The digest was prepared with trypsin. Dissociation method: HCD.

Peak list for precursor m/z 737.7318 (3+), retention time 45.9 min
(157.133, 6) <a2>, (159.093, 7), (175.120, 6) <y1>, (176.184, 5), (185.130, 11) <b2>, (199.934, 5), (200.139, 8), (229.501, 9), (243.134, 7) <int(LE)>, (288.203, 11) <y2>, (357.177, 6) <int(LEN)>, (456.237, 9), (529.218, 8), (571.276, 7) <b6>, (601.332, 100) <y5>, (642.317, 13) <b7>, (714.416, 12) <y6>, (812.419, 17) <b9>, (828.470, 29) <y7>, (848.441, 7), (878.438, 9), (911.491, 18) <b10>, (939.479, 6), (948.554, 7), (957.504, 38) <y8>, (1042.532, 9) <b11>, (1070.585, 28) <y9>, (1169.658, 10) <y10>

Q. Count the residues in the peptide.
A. It contains 21 residues.

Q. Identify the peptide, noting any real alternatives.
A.
1) IAEEAGAIGVMVLENIPSELR	very strong, 99%

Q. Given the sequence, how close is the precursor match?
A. m/z (calc) = 737.7278; error = +5.4 ppm.

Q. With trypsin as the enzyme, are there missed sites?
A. Zero.

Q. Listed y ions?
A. y1, y2, y5, y6, y7, y8, y9 and y10.